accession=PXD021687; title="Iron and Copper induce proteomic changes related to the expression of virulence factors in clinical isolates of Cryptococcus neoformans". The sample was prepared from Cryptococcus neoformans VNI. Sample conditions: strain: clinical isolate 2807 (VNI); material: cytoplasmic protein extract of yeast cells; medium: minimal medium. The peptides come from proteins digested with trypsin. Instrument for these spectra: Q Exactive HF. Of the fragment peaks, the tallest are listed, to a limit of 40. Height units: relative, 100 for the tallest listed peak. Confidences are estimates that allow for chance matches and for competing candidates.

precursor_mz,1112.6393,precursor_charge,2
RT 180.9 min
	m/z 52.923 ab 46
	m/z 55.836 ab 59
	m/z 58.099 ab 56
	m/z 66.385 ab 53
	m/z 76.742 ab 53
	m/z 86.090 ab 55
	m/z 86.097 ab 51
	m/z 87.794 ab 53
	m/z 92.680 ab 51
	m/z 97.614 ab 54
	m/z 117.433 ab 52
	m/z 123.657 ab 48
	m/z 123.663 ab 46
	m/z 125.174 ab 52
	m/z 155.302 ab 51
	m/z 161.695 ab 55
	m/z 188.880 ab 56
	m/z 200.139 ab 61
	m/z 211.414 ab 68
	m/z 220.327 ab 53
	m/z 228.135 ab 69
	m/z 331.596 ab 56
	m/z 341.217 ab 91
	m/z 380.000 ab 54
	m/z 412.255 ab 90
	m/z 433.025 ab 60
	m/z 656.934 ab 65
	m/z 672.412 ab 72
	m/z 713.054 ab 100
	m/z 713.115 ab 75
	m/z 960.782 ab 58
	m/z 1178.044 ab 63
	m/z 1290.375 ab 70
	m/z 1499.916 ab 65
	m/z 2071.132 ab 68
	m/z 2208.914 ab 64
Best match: QVIAPLSLIVTAFAPVDNVEK
Match confidence: 60%
Alternative assignments: n/a
Precursor neutral mass: 2223.264 Da
Interpreted peaks: 86.10: immonium L/I; 200.14: a2; 228.14: b2; 341.22: b3; 412.26: b4